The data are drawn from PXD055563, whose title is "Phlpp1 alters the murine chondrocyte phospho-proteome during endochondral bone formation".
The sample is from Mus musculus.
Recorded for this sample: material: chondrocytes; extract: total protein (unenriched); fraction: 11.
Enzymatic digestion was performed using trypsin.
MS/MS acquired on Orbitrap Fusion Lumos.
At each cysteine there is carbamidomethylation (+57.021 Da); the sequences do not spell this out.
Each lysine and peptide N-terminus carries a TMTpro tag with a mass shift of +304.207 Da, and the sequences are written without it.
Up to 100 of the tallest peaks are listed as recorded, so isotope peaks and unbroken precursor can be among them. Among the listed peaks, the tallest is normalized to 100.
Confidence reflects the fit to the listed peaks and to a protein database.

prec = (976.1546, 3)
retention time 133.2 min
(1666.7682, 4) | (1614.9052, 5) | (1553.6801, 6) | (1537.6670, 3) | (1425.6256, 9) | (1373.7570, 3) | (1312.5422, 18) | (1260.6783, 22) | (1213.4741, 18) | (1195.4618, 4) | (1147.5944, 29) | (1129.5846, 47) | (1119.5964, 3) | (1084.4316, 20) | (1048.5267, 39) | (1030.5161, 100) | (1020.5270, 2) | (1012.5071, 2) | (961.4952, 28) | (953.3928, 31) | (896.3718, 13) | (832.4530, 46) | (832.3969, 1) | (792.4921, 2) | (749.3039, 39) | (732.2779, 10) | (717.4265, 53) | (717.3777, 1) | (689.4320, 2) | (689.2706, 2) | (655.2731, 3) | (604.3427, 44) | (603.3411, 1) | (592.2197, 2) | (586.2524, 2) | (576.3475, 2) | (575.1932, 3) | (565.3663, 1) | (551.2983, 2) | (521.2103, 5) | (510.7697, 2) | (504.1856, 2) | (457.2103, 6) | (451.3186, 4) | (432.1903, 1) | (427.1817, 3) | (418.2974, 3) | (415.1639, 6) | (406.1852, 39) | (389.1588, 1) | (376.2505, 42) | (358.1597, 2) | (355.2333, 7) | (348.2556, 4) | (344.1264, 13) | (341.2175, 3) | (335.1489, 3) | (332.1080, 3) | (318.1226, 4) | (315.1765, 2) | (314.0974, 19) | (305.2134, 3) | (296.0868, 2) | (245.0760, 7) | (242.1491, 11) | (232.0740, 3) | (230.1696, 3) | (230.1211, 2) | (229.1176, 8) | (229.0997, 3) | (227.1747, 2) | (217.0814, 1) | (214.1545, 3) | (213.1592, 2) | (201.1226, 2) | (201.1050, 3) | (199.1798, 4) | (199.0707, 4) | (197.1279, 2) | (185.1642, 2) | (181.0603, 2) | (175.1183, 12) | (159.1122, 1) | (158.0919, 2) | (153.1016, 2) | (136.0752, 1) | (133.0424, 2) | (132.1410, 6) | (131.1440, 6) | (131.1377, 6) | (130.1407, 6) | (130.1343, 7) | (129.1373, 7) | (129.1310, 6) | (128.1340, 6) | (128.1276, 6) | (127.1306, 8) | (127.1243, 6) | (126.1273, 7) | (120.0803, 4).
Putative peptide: APMLDESVIIQLVEMGFPMDACR (0.99)
Modifications: only the fixed ones; Calculated monoisotopic mass: 2925.4433 Da; Precursor mass error: -0.5 ppm; Matched intensity: 95%; Bonds covered: 20 of 22; Protein: Ubiquitin carboxyl-terminal hydrolase (Usp5, Q3U4W8); Location: 629-651; Order not fixed by the main ion series: P2-M3, P18-M19
Assignments: [(1030.5161, "b7-H2O"), (717.4265, "b4"), (1129.5846, "b8-H2O"), (832.4530, "b5"), (604.3427, "b3"), (376.2505, "b1"), (406.1852, "y3"), (749.3039, "y6"), (1048.5267, "b7"), (953.3928, "y8"), (1147.5944, "b8"), (961.4952, "b6"), (1260.6783, "b9"), (1084.4316, "y9"), (314.0974, "DES-H2O internal"), (1312.5422, "y11"), (1213.4741, "y10"), (896.3718, "y7"), (344.1264, "PMD internal"), (175.1183, "y1"), (242.1491, "IQ internal"), (732.2779, "y6-NH3"), (1425.6256, "y12"), (229.1176, "LD internal"), (127.1306, "tag reporter"), (245.0760, "DE internal"), (355.2333, "IIQ internal"), (129.1373, "tag reporter"), (130.1343, "tag reporter"), (126.1273, "tag reporter"), (130.1407, "tag reporter"), (128.1276, "tag reporter"), (131.1440, "tag reporter"), (128.1340, "tag reporter"), (1553.6801, "y13"), (457.2103, "PMLD internal"), (129.1310, "tag reporter"), (127.1243, "tag reporter"), (415.1639, "PMDA internal"), (132.1410, "tag reporter"), (131.1377, "tag reporter"), (521.2103, "y4"), (1614.9052, "b12"), (199.1798, "II-CO internal"), (348.2556, "a1"), (120.0803, "Imm-F"), (199.0707, "ES-H2O internal"), (318.1226, "y2-NH3"), (1666.7682, "y14"), (1195.4618, "y10-H2O"), (1373.7570, "b10"), (305.2134, "tag ion"), (335.1489, "y2"), (1119.5964, "a8"), (341.2175, "QLV internal"), (201.1050, "PM-CO internal"), (232.0740, "AC internal"), (229.0997, "PM internal"), (214.1545, "IQ-CO internal"), (332.1080, "DES internal"), (575.1932, "PMDAC internal"), (185.1642, "VI-CO internal"), (586.2524, "PMLDE internal"), (227.1747, "II internal"), (213.1592, "VI internal"), (158.0919, "y1-NH3"), (689.4320, "a4"), (576.3475, "a3"), (358.1597, "LDE internal"), (504.1856, "y4-NH3"), (201.1226, "LD-CO internal"), (230.1211, "LD internal 13C"), (133.0424, "Imm-C(cam)"), (1020.5270, "a7"), (389.1588, "y3-NH3"), (217.0814, "ES internal")]